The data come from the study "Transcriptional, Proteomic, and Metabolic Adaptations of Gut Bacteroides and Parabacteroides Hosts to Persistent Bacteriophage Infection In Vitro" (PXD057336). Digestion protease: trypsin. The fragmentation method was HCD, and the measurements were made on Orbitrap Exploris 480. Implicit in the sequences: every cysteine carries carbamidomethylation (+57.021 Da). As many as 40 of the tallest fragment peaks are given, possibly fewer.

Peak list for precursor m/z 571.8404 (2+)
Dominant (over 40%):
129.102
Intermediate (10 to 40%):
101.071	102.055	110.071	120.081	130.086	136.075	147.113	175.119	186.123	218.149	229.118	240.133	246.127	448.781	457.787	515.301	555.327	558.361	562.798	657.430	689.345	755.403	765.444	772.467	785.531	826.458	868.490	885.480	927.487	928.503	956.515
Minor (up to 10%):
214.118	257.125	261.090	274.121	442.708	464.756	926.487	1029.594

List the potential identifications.
IDEKVAGIVAK (confident)

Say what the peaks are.
147.113 (y1); 218.149 (y2); 558.361 (y6); 657.430 (y7); 785.531 (y8); 457.787 (y9^2); 1029.594 (y10); 515.301 (y10^2); 229.118 (b2); 129.102 (y1-H2O); 130.086 (y1-NH3); 448.781 (y9-H2O^2); 102.055 (immonium E)